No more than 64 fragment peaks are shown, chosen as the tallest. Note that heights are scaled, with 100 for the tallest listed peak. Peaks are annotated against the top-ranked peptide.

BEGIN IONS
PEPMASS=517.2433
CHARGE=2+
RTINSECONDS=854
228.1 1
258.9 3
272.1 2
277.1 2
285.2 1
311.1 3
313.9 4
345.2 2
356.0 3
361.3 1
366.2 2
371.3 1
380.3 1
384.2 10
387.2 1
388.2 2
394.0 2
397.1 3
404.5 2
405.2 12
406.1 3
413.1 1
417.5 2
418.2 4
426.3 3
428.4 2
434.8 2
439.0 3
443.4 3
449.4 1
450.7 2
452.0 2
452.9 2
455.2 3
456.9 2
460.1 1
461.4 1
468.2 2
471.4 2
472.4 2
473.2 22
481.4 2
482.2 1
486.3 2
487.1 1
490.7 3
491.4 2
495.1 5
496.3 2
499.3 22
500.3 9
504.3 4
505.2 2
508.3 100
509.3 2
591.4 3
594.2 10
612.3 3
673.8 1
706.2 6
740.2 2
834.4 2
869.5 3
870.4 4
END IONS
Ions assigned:
405.2	y3
504.3	y4
591.4	y5
706.2	y6
311.1	b3-NH3
426.3	b4-NH3
612.3	b6-NH3
869.5	b8-NH3
508.3	precursor-H2O²⁺
406.1	y3 13C
505.2	y4 13C
Candidates: {"QAQDSVKEE": "near certain, 99%"}
Theoretical neutral mass: 1032.4724 Da; Mass error: -0.3 ppm; Cleavages seen: 4 of 8; Termini: one end was not made by the enzyme

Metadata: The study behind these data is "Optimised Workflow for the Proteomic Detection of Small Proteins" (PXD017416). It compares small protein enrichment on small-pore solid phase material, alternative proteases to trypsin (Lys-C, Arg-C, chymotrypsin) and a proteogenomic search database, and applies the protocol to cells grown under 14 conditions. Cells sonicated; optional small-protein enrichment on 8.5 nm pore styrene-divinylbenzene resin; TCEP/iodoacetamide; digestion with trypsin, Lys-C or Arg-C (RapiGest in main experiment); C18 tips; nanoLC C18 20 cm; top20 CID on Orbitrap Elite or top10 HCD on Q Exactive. Experimental condition: organism: Bacillus subtilis; strain: 168 trp+; material: cells; extract: Arg-C digest; method: LTQ Orbitrap Elite, CID. Proteolytic enzyme: trypsin. For these spectra the fragmentation method was CID. Fragments were measured at unit resolution, so match them within 0.5 m/z.